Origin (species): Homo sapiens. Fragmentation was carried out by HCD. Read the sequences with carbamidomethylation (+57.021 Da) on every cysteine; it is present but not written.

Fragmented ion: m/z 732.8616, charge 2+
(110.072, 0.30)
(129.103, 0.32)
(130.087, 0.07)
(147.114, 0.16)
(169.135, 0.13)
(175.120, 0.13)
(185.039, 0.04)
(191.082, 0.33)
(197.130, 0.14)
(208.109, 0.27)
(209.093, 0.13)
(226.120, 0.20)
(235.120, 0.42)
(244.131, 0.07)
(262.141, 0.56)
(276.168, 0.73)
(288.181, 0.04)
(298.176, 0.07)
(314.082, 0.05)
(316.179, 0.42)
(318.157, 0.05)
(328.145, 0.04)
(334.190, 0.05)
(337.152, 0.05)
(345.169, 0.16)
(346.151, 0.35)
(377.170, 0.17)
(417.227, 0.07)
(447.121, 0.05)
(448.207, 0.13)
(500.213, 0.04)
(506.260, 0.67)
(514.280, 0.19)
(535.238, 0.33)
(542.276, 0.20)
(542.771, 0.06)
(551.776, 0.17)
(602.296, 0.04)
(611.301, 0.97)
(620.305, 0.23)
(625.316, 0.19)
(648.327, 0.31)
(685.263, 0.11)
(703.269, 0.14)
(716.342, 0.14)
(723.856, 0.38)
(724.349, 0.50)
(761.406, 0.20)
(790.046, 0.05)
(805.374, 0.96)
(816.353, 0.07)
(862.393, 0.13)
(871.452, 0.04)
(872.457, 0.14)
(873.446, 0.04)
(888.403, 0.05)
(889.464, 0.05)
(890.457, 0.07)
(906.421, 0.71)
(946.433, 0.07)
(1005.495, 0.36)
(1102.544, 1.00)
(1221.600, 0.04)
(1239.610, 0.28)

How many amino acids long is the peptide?
It has 13 residues.

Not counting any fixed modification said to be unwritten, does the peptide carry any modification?
No reportable modification.

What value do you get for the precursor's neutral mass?
Subtract 1.00728 from the m/z and multiply the result by 2: 1463.709 Da.

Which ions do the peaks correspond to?
175.120 = y1 +R; 276.168 = y2 +T; 506.260 = y4 +TE; 805.374 = y7 +PSD; 906.421 = y8 +T; 1005.495 = y9 +V; 1102.544 = y10 +P; 551.776 = y10²⁺; 1239.610 = y11 +H; 620.305 = y11²⁺; 226.120 = b2 +QP; 888.403 = y8-H2O; 542.771 = y10-H2O²⁺; 1221.600 = y11-H2O; 611.301 = y11-H2O²⁺; 208.109 = b2-H2O; 209.093 = b2-NH3; 345.169 = b3-H2O; 346.151 = b3-NH3; 542.276 = b5-NH3; 723.856 = precursor-H2O²⁺; 724.349 = precursor-NH3²⁺; 169.135 = int PV-CO; 197.130 = int PV; 235.120 = int PH; 298.176 = int PVT; 334.190 = int HPV; 110.072 = immonium H

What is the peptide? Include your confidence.
1. QPHPVTPSDTETR (99%)

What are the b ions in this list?
b2.

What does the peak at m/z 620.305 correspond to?
Identity of m/z 620.305: y11²⁺ - the last 11 residues (HPVTPSDTETR), charge 2+.

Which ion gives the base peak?
At m/z 1102.544 the ion is y10, which denotes the last 10 residues (PVTPSDTETR), charge 1+.

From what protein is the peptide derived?
Gem-associated protein 4 (GEMIN4, P57678), residues 79 to 91.